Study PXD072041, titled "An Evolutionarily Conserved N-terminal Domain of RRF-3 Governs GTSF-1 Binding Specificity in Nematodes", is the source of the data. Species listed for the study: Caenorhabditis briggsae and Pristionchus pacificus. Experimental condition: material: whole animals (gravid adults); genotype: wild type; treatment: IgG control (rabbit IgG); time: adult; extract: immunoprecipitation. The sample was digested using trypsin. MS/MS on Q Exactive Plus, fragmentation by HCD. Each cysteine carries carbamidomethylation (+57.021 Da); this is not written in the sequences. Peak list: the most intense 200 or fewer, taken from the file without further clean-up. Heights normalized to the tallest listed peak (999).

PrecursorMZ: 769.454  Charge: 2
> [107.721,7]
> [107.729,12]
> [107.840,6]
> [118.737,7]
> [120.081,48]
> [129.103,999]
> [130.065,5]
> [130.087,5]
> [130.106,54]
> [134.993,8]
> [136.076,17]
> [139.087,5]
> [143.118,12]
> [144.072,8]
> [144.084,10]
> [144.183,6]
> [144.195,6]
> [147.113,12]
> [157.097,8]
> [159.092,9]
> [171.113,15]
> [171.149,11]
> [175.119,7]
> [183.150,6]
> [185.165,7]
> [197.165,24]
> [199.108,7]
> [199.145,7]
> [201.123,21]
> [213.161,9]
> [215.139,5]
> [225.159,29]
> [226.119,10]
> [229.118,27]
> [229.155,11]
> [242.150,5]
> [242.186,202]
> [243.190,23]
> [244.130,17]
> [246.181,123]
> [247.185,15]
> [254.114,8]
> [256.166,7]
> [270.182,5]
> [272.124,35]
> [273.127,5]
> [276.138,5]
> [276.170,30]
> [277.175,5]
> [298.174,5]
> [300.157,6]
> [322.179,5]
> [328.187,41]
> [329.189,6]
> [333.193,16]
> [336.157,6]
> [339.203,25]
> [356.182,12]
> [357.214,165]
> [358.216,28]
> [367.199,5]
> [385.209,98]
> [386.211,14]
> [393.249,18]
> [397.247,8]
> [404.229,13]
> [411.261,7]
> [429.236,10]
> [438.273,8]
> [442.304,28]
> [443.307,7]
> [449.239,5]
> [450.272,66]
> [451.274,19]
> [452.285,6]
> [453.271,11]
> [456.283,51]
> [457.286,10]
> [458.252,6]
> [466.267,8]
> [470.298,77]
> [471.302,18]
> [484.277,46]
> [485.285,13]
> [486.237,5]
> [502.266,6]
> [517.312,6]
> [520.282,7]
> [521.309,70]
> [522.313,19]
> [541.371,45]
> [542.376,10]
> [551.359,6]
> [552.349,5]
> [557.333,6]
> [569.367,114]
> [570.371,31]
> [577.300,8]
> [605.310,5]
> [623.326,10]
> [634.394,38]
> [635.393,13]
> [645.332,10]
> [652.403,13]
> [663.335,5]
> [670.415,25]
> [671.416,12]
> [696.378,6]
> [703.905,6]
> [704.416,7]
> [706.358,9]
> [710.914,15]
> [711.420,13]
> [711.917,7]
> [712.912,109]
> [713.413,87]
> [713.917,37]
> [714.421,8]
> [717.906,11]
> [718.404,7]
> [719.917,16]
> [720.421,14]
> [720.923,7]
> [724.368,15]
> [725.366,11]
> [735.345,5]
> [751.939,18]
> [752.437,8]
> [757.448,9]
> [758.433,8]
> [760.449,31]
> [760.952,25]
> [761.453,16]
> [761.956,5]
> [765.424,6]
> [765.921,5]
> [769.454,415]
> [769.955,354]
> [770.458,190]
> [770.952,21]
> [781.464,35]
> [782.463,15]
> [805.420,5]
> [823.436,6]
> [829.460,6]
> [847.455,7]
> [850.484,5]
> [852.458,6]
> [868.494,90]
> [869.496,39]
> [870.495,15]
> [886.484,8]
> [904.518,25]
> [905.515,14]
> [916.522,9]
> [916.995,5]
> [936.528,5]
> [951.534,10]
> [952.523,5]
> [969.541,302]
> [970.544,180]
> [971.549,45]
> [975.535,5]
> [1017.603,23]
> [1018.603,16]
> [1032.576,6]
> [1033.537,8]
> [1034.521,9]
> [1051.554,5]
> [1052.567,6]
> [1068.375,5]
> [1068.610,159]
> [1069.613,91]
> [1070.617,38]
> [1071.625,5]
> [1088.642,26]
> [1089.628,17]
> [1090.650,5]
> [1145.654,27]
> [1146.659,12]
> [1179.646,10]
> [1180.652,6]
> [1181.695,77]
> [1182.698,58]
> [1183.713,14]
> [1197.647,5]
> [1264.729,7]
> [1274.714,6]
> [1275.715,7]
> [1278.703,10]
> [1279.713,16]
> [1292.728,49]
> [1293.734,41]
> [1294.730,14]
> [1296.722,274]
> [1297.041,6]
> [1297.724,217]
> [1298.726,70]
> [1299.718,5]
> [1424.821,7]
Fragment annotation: 120.081 -> immonium F, 185.165 -> LV-CO internal, 201.123 -> VT internal, 213.161 -> LV internal, 225.159 -> b2-NH3, 229.118 -> DL internal, 229.155 -> y2-NH3, 242.150 -> LAG internal, 242.186 -> b2, 243.190 -> b2 13C, 244.130 -> KD internal, 246.181 -> y2, 247.185 -> y2 13C, 276.170 -> FK internal, 277.175 -> FK internal 13C, 328.187 -> DLV internal, 329.189 -> DLV internal 13C, 333.193 -> GFK internal, 336.157 -> TSF internal, 339.203 -> b3-H2O, 357.214 -> b3, 358.216 -> b3 13C, 393.249 -> y3, 404.229 -> AGFK internal, 429.236 -> DLVT internal, 442.304 -> a4, 443.307 -> a4 13C, 449.239 -> TSFL internal, 450.272 -> y4, 451.274 -> y4 13C, 452.285 -> b4-H2O, 453.271 -> b4-NH3, 456.283 -> KDLV internal, 457.286 -> KDLV internal 13C, 470.298 -> b4, 471.302 -> b4 13C, 521.309 -> y5, 522.313 -> y5 13C, 541.371 -> a5, 542.376 -> a5 13C, 551.359 -> b5-H2O, 569.367 -> b5, 570.371 -> b5 13C, 634.394 -> y6, 635.393 -> y6 13C, 652.403 -> b6-H2O, 670.415 -> b6, 671.416 -> b6 13C, 703.905 -> y13-H2O++, 710.914 -> b13++, 711.420 -> b13++ 13C, 711.917 -> b13++ 13C2, 712.912 -> y13++, 713.413 -> y13++ 13C, 713.917 -> y13++ 13C2, 714.421 -> y13++ 13C3, 757.448 -> b7, 760.449 -> parent-H2O++, 760.952 -> parent-H2O++ 13C, 761.453 -> parent-H2O++ 13C2, 761.956 -> parent-H2O++ 13C3, 769.454 -> parent++, 769.955 -> parent++ 13C, 770.458 -> parent++ 13C2, 781.464 -> y7, 782.463 -> y7 13C, 850.484 -> y8-H2O, 868.494 -> y8, 869.496 -> y8 13C, 870.495 -> y8 13C2, 904.518 -> b8, 905.515 -> b8 13C, 951.534 -> y9-H2O, 952.523 -> y9-NH3, 969.541 -> y9, 970.544 -> y9 13C, 971.549 -> y9 13C2, 1017.603 -> b9, 1018.603 -> b9 13C, 1068.610 -> y10, 1069.613 -> y10 13C, 1070.617 -> y10 13C2, 1071.625 -> y10 13C3, 1088.642 -> b10, 1145.654 -> b11, 1146.659 -> b11 13C, 1181.695 -> y11, 1182.698 -> y11 13C, 1264.729 -> a12, 1274.714 -> b12-H2O, 1275.715 -> b12-H2O 13C, 1278.703 -> y12-H2O, 1292.728 -> b12, 1293.734 -> b12 13C, 1294.730 -> b12 13C2, 1296.722 -> y12, 1297.724 -> y12 13C, 1298.726 -> y12 13C2, 1424.821 -> y13
What it could be:
  LKDLVTSFLAGFKV (confidence 0.99)
Mods: none
Molecular formula: C74H120N16O19
Monoisotopic mass: 1536.8916 Da
Explained intensity: 71%